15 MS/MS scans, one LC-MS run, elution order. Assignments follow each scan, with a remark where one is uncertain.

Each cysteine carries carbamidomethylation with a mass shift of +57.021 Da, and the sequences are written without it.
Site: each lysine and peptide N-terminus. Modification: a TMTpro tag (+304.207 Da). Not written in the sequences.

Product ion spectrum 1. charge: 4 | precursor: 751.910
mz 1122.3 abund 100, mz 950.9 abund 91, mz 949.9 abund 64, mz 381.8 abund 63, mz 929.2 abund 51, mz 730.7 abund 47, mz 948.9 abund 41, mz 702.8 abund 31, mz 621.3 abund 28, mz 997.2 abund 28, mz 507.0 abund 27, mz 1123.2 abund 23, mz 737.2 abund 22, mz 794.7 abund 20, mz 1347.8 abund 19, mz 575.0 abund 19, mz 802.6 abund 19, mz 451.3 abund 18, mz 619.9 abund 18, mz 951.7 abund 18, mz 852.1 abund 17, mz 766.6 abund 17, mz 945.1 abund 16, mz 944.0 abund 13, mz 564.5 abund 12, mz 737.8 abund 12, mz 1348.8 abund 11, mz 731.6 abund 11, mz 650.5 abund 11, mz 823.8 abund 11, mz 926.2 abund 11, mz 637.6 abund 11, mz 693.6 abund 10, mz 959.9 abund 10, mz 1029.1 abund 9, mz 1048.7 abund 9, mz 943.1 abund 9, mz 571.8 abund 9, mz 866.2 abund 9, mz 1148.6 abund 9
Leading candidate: WRN[Deamidated]GETVPIDEQFDKEK
Certainty: 0.90
Lower-ranked matches: WR[Deamidated]NGETVPIDEQFDKEK (confidence 0.05)
Protein: Kinesin-1 heavy chain (KIF5B, P33176)
Protein's organism: Homo sapiens
Ion assignments, taking the likeliest candidate:
ion	m/z
b3²⁺	381.8
y1	451.3
y3²⁺	507.0
y4²⁺	564.5
b7²⁺	575.0
y10³⁺	619.9
b10²⁺	737.8
y7²⁺	766.6
y8²⁺	823.8
b12²⁺	866.2
y10²⁺	929.2
b14²⁺	997.2
y12²⁺	1029.1
y14²⁺	1122.3
b7	1148.6

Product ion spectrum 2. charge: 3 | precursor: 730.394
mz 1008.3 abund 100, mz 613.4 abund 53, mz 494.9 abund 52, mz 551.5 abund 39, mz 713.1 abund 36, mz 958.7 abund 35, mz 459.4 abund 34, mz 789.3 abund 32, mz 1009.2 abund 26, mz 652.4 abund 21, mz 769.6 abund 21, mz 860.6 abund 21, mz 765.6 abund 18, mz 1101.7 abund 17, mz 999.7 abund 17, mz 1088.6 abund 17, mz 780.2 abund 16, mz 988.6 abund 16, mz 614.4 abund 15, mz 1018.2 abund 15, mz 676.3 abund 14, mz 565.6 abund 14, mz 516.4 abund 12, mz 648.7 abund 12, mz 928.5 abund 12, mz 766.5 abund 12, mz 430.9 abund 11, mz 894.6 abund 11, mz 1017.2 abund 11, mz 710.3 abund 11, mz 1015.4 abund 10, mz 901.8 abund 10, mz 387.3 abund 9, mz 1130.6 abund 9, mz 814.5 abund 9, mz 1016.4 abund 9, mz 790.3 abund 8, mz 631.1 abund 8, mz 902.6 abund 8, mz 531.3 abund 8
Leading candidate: SAGGVLAGALCNSNPELVR
Certainty: 0.99
Protein: Prolyl endopeptidase-like (PREPL, Q4J6C6)
Protein's organism: Homo sapiens
Ion assignments:
ion	m/z
y3	387.3
b8²⁺	459.4
b9²⁺	494.9
y4	516.4
b10²⁺	551.5
y5	613.4
y5 isotope	614.4
b5	676.3
b14²⁺	789.3
y7	814.5
b7	860.6
y8	928.5
b17²⁺	958.7
b9	988.6
b18²⁺	1008.3
y9	1088.6
b10	1101.7

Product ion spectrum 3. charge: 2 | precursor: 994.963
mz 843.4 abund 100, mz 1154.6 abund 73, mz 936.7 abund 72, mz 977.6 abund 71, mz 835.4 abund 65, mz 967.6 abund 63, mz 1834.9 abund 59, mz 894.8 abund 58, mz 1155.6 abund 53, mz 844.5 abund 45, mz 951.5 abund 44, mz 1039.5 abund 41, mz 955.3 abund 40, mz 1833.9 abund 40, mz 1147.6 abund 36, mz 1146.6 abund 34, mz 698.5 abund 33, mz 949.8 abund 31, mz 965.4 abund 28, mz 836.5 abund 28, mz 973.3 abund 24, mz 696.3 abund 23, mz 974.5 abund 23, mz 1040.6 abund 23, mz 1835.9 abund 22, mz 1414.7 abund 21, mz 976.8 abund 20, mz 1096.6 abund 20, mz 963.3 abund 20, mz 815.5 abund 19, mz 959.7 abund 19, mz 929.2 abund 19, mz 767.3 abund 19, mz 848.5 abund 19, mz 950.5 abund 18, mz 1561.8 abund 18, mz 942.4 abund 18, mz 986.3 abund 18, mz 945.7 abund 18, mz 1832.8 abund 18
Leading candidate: GSSCFPVDTTGFCLH
Certainty: 0.90
Protein: Beta-adducin (ADD2, P35612)
Protein's organism: Homo sapiens
Ion assignments:
ion	m/z
b4	696.3
a5	815.5
y7	835.4
y7 isotope	836.5
b5	843.4
b5 isotope	844.5
y8	950.5
p-H2O²⁺	986.3
b7	1039.5
b7 isotope	1040.6
y10	1146.6
b8	1154.6
b8 isotope	1155.6
b14	1833.9

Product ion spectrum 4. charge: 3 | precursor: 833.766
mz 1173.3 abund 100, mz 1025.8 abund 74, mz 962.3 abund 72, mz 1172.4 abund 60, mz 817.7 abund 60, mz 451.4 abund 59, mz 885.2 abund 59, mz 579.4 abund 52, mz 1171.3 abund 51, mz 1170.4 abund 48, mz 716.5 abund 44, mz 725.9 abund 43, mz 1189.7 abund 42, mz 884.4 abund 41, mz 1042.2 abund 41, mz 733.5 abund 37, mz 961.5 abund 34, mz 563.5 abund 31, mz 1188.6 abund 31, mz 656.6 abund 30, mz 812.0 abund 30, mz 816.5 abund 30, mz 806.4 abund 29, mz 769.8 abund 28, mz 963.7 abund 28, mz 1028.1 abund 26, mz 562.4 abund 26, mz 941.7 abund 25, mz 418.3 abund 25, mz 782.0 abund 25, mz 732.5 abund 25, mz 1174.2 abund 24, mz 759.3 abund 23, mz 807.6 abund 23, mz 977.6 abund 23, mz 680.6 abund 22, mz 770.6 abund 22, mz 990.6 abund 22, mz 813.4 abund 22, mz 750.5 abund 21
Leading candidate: IAEN[Deamidated]NDLLWMDYHQK
Certainty: 0.65
Lower-ranked matches: IAENN[Deamidated]DLLWMDYHQK (confidence 0.30)
Protein: Myc box-dependent-interacting protein 1 (BIN1, O00499)
Protein's organism: Homo sapiens
Ion assignments, taking the likeliest candidate:
ion	m/z
b1	418.3
y1	451.4
y2-NH3	562.4
y6²⁺	563.5
y2	579.4
y7²⁺	656.6
y3	716.5
b4	733.5
y9²⁺	769.8
y11²⁺	884.4
y12²⁺	941.7
b13²⁺	961.5
y5-NH3	977.6
b8	1188.6

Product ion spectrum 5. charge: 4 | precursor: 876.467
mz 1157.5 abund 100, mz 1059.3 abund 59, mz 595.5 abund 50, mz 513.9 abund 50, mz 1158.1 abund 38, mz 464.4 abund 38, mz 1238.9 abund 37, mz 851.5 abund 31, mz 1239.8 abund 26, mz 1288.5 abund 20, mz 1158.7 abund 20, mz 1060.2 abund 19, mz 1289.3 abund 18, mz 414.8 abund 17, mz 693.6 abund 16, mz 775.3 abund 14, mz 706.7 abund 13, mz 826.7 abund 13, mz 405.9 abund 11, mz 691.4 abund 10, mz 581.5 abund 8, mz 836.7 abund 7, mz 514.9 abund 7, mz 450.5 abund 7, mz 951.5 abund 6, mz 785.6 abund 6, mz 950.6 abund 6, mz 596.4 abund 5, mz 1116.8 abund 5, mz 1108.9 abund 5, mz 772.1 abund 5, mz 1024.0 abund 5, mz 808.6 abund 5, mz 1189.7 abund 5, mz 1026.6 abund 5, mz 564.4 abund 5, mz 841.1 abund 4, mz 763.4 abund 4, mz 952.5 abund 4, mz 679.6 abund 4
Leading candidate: NNASHVVYPVPGNLEEEEWVRPVMK with an M+1 precursor
Certainty: 0.80
Lower-ranked matches: NNASHVVYPVPGN[Deamidated]LEEEEWVRPVMK (confidence 0.05)
Protein: SWI/SNF complex subunit SMARCC2 (SMARCC2, Q8TAQ2)
Protein's organism: Homo sapiens
Ion assignments, taking the likeliest candidate:
ion	m/z
b5-H2O²⁺	405.9
b5²⁺	414.8
b6²⁺	464.4
b7²⁺	513.9
y2-H2O	564.4
b8²⁺	595.5
b4	691.4
b10²⁺	693.6
y15³⁺	706.7
y17³⁺	772.1
b7	1026.6
y15²⁺	1059.3
y16²⁺	1108.9
y17²⁺	1157.5
b8	1189.7
y18²⁺	1238.9
y19²⁺	1288.5

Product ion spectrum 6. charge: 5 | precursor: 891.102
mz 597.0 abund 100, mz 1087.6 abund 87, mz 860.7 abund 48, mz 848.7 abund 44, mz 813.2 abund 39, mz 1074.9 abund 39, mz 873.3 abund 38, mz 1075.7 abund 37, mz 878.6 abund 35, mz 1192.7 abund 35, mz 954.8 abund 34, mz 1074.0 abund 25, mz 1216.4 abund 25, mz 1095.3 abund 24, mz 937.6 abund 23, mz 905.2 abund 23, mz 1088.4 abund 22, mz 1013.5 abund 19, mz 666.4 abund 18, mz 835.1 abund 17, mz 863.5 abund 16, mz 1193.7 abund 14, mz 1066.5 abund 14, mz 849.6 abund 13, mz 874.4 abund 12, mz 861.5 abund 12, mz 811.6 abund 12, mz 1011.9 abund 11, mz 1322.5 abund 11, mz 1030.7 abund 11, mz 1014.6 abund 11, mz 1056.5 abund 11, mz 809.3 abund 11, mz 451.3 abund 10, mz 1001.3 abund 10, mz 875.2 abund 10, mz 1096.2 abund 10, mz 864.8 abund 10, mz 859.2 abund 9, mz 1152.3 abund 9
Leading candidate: AM[Oxidation]DEMN[Deamidated]GKEIEGEEIEIVLAKPPDKK
Certainty: 0.55
Lower-ranked matches: AMDEM[Oxidation]N[Deamidated]GKEIEGEEIEIVLAKPPDKK (confidence 0.40)
Protein: Heterogeneous nuclear ribonucleoprotein R (HNRNPR, O43390)
Protein's organism: Homo sapiens
Ion assignments, taking the likeliest candidate:
ion	m/z
y1	451.3
y5²⁺	597.0
y6²⁺	813.2
y7²⁺	848.7
b10²⁺	873.3
y8²⁺	905.2
b11²⁺	937.6
y9²⁺	954.8
b6	1013.5
b6 isotope	1014.6
b13²⁺	1030.7
b21³⁺	1087.6
b14²⁺	1095.3
y5	1192.7
y5 isotope	1193.7
b16²⁺	1216.4
b18²⁺	1322.5

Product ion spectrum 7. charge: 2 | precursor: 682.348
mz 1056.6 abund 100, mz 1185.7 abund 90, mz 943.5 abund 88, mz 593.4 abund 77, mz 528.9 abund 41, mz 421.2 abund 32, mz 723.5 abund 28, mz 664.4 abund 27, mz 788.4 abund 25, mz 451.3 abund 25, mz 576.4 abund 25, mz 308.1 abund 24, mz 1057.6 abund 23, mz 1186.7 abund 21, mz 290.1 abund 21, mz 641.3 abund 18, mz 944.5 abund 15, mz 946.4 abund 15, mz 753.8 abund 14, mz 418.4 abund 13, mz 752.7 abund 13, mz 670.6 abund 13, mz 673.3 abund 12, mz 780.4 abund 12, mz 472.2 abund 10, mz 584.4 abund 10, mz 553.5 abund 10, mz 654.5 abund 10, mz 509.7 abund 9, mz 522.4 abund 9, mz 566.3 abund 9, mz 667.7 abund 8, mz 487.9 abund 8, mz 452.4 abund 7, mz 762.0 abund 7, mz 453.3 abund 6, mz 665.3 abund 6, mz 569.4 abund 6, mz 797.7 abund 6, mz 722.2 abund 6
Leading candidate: ISAFGYLEC
Certainty: 0.99
Protein: Rho-related GTP-binding protein RhoC (RHOC, P08134)
Protein's organism: Homo sapiens
Ion assignments:
ion	m/z
y2-H2O	290.1
y2	308.1
b1	418.4
y3	421.2
y4-H2O	566.3
b3	576.4
y4	584.4
y5	641.3
p-H2O²⁺	673.3
b4	723.5
b5	780.4
y6	788.4
b6	943.5
b6 isotope	944.5
y8	946.4
b7	1056.6
b7 isotope	1057.6
b8	1185.7
b8 isotope	1186.7

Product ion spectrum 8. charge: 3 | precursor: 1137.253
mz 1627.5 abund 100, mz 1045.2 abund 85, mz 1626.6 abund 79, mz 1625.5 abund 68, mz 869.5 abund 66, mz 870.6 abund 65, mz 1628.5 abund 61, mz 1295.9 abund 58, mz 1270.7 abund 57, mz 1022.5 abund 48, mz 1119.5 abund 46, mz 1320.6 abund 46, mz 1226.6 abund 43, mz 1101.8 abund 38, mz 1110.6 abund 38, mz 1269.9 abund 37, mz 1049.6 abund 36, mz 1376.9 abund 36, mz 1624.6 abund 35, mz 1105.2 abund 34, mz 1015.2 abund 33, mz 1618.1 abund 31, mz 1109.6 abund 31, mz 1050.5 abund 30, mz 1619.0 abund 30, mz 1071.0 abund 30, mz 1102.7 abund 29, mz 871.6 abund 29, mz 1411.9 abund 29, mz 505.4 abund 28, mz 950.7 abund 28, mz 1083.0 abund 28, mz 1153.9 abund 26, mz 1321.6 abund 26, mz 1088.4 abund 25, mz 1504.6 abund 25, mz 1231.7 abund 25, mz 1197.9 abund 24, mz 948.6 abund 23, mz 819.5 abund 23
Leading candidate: CQILEEQDFKEEDFGLFQLAGQR with an M+1 precursor
Certainty: 0.90
Protein: Glomulin (GLMN, Q92990)
Protein's organism: Homo sapiens
Ion assignments:
ion	m/z
y7 or b4	819.5
b5	948.6
b10²⁺	950.7
b11²⁺	1015.2
y15²⁺	1045.2
b12-NH3²⁺ or b12-H2O²⁺	1071.0
y19²⁺ or b16²⁺	1295.9
b8	1320.6
b8 isotope	1321.6
b22²⁺	1618.1

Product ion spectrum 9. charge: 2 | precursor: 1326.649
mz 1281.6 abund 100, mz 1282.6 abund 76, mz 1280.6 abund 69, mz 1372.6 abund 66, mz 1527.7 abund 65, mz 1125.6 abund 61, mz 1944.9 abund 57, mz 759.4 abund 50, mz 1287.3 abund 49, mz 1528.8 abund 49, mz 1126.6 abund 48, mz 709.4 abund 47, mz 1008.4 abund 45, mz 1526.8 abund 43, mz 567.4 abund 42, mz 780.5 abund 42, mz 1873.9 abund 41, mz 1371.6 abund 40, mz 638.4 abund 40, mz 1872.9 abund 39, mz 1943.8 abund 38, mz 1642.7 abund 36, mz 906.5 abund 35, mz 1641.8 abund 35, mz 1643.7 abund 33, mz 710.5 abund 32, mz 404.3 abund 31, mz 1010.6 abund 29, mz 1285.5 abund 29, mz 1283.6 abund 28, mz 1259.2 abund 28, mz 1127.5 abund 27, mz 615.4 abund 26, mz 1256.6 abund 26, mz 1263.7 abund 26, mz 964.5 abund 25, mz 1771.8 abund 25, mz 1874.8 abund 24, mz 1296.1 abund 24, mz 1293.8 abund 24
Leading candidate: VYAAATEDMDCLTFGSPVLMR with an M+1 precursor
Certainty: 0.99
Protein: Flap endonuclease 1 (FEN1, P39748)
Protein's organism: Homo sapiens
Ion assignments:
ion	m/z
b1	404.3
b2	567.4
y5	615.4
b3	638.4
b4	709.4
y7	759.4
b5	780.5
y8	906.5
b7	1010.6
b8	1125.6
b8 isotope	1126.6
b9	1256.6
y11-NH3	1263.7
y11	1280.6
b10	1371.6
y13	1526.8
y14	1641.8
y14 isotope	1642.7

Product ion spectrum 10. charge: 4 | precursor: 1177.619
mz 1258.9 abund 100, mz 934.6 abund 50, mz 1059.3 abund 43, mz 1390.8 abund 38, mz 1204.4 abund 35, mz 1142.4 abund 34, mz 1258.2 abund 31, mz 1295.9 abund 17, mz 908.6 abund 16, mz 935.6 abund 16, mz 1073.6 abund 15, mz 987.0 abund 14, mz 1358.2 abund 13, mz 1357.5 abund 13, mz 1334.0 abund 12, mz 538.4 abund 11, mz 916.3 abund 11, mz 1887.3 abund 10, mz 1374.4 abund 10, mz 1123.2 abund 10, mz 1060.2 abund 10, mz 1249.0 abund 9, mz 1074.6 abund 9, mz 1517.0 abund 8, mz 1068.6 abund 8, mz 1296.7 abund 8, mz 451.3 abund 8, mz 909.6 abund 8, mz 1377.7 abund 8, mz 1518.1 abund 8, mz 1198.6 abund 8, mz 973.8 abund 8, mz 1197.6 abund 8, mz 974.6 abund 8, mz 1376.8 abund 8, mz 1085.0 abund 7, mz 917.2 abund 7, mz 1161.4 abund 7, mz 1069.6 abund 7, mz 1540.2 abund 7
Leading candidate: EEGIENFDVYAIKPGHPLQPDFFLDEYPEAVSK with an M+1 precursor
Certainty: 0.85
Protein: Hydroxysteroid dehydrogenase-like protein 2 (HSDL2, Q6YN16)
Protein's organism: Homo sapiens
Ion assignments:
ion	m/z
y1	451.3
y2	538.4
b19³⁺	916.3
y6	934.6
y6 isotope	935.6
b21³⁺	987.0
b13²⁺	1059.3
b23³⁺	1085.0
b25³⁺	1161.4
b26³⁺ or b16²⁺	1204.4
b27³⁺	1258.2
y20²⁺	1295.9
b29³⁺	1334.0
b31³⁺	1390.8
b27²⁺	1887.3

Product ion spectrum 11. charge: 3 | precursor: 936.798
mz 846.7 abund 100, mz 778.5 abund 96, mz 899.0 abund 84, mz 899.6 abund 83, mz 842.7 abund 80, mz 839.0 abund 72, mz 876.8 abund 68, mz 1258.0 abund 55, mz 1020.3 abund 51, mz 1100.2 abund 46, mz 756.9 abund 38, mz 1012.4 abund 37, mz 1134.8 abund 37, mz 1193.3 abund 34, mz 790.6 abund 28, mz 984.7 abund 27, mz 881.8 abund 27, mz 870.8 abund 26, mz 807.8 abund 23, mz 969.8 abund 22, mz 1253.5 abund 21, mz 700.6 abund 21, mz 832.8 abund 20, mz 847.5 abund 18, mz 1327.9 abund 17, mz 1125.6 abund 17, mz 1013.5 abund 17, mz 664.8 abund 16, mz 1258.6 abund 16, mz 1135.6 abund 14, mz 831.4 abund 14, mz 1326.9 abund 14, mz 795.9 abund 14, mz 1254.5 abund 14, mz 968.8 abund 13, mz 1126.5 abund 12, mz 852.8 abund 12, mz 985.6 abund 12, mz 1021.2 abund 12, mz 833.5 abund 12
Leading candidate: ECISIHVGQAGVQIGNACWELY
Certainty: 0.90
Ion assignments:
ion	m/z
b9²⁺	664.8
b10²⁺	700.6
b12²⁺	778.5
b13²⁺	842.7
b14²⁺	899.0
b16²⁺	984.7
y8	1012.4
y8 isotope	1013.5
b17²⁺	1020.3
b18²⁺	1100.2
y9	1125.6
y9 isotope	1126.5
b19²⁺	1193.3
y10	1253.5
y10 isotope	1254.5
b20²⁺	1258.0

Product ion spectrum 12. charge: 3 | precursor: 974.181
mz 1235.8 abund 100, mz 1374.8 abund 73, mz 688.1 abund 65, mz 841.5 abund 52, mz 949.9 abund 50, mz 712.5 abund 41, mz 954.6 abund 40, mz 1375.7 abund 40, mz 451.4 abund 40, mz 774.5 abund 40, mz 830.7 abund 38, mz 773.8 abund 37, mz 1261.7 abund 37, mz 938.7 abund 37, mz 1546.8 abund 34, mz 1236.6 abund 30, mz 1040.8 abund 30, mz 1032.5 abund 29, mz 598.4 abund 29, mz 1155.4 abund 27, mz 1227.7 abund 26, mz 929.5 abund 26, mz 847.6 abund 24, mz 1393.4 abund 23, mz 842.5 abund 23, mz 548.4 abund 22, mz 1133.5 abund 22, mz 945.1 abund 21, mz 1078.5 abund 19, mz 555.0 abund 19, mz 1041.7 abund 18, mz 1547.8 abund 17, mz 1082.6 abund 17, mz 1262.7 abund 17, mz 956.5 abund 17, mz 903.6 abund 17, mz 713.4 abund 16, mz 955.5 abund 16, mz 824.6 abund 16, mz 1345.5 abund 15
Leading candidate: LLENEETQIN[Deamidated]GFCIIENFK
Certainty: 0.80
Lower-ranked matches: LLENEETQ[Deamidated]INGFCIIENFK (confidence 0.05)
Protein: Retinaldehyde-binding protein 1 (RLBP1, P12271)
Protein's organism: Homo sapiens
Ion assignments, taking the likeliest candidate:
ion	m/z
y1	451.4
y2	598.4
b9²⁺	688.1
y3	712.5
y3 isotope	713.4
y10²⁺ or b11²⁺	773.8
b4	774.5
y11²⁺	830.7
y4	841.5
y4 isotope	842.5
b12²⁺	847.6
b5	903.6
y13²⁺	945.1
y5	954.6
y5 isotope	955.5
b6	1032.5
b15²⁺	1040.8
b7	1133.5
y7	1227.7
b18²⁺	1235.8
b8	1261.7
b8 isotope	1262.7
y8 or b9	1374.8
y10 or b11	1546.8

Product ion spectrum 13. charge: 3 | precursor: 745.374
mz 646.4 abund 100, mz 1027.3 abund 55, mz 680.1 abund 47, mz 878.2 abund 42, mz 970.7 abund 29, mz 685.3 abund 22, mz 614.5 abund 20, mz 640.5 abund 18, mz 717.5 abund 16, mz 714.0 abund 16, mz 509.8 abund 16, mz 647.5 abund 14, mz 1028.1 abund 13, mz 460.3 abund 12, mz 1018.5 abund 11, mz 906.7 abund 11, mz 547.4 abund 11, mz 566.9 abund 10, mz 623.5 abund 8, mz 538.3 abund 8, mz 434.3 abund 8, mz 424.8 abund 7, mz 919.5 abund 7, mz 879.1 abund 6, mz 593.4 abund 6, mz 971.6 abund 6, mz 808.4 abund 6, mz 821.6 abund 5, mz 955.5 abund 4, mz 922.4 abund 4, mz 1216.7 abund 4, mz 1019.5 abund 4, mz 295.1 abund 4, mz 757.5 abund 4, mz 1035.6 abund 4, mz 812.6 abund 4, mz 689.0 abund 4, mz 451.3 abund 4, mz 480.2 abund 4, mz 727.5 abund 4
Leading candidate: QDGNEAVGGFFSQIGQLY
Certainty: 0.90
Protein: Protein NipSnap homolog 2 (NIPSNAP2, O75323)
Protein's organism: Homo sapiens
Ion assignments:
ion	m/z
y2	295.1
b6²⁺	460.3
y4	480.2
b7²⁺	509.8
b8²⁺	538.3
b9²⁺	566.9
y5	593.4
b10²⁺	640.5
b11²⁺	714.0
b12²⁺	757.5
y7	808.4
b13-H2O²⁺	812.6
b13²⁺	821.6
b14²⁺	878.2
b15²⁺	906.7
b6	919.5
y8	955.5
b16²⁺	970.7
b7	1018.5
b7 isotope	1019.5
b17²⁺	1027.3
y11	1216.7

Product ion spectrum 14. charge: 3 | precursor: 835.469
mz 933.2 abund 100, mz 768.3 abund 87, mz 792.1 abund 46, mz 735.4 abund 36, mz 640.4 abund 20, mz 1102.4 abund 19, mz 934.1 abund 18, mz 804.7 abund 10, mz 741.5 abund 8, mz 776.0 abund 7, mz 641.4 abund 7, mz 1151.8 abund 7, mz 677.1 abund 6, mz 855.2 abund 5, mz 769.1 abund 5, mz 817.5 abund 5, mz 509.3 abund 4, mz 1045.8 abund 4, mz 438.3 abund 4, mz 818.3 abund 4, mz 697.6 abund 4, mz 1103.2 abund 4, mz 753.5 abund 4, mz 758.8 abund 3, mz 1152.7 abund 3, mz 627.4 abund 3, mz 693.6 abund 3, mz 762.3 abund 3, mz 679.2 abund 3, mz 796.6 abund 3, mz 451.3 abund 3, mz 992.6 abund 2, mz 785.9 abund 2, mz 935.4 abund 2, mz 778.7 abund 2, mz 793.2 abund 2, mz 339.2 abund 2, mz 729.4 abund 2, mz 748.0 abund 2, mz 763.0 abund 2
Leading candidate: LFEDELTLDNLTRPQLVAL
Certainty: 0.85
Protein: Mitochondrial proton/calcium exchanger protein (LETM1, O95202)
Protein's organism: Homo sapiens
Ion assignments:
ion	m/z
y6	640.4
y6 isotope	641.4
y12²⁺	677.1
b10²⁺	748.0
y7	796.6
b11²⁺	804.7
b12²⁺	855.2
b13²⁺	933.2
b15²⁺	1045.8
b16²⁺	1102.4
b17²⁺	1151.8

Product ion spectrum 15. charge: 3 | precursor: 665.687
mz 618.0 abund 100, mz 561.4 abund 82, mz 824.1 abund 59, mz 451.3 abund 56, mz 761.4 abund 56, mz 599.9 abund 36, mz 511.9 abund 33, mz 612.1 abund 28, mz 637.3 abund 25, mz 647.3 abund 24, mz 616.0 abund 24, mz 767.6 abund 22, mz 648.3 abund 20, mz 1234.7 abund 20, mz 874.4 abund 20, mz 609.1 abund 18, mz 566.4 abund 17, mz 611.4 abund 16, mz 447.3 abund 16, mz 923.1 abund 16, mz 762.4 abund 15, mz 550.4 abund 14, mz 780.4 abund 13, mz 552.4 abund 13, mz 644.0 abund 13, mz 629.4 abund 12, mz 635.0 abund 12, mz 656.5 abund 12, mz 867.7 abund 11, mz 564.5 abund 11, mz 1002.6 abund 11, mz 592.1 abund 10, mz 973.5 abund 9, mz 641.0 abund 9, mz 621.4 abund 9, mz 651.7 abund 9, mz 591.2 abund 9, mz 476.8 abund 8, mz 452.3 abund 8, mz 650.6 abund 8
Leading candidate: AFADALEVIPMALSEN
Certainty: 0.90
Protein: T-complex protein 1 subunit epsilon (CCT5, P48643)
Protein's organism: Homo sapiens
Ion assignments:
ion	m/z
b7²⁺	511.9
b8-H2O²⁺	552.4
b8²⁺	561.4
a3	566.4
b9-H2O²⁺	609.1
b9²⁺	618.0
y6-NH3	647.3
y7	761.4
b12²⁺	767.6
b5	780.4
b13²⁺	824.1
b14²⁺	867.7
y8	874.4
b15-H2O²⁺	923.1
y9	973.5
b9	1234.7

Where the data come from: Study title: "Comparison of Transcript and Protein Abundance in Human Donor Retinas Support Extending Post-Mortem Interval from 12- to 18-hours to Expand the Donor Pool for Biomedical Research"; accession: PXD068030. This sample is of Homo sapiens origin. Digestion enzyme: trypsin. Tandem mass spectra were obtained on Orbitrap Eclipse by means of CID fragmentation. Fragments were measured at unit resolution, so match them within 0.5 m/z.